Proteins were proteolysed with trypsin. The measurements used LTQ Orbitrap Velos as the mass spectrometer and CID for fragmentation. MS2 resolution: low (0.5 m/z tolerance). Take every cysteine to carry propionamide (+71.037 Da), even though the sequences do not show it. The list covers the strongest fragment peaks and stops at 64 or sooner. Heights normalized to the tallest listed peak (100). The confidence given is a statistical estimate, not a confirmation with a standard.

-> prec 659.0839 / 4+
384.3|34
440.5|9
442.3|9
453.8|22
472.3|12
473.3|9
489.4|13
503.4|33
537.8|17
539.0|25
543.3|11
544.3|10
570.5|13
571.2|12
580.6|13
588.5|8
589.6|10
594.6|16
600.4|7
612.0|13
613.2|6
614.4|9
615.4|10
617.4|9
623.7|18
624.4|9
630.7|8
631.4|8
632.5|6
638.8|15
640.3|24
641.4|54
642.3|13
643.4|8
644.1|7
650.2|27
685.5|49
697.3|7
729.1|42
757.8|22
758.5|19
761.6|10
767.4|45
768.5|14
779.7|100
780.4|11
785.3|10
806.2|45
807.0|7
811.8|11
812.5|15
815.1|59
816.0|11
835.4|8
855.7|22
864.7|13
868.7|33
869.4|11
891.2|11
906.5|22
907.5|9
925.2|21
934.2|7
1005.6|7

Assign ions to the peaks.
767.4 -> y7; 384.3 -> y7^2; 612.0 -> y11^2; 685.5 -> y12^2; 729.1 -> y13^2; 779.7 -> y14^2; 815.1 -> y15^2; 864.7 -> y16^2; 600.4 -> y17^3; 835.4 -> b7; 906.5 -> b8; 453.8 -> b8^2; 1005.6 -> b9; 503.4 -> b9^2; 539.0 -> b10^2; 589.6 -> b11^2; 934.2 -> b17^2; 697.3 -> b13-18^2; 768.5 -> y7 13C; 907.5 -> b8 13C

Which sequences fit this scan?
DM[+15.9949]SKPFIAVATSFNDIIPGHIGMR (prob. 0.99)

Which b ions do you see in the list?
b7, b8, b9, b10, b11 and b17.

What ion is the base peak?
That peak, m/z 779.7, is y14^2: the last 14 residues (TSFNDIIPGHIGMR), charge 2+.

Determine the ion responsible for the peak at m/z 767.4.
m/z 767.4 is assigned as y7, that is, the last 7 residues (PGHIGMR), charge 1+.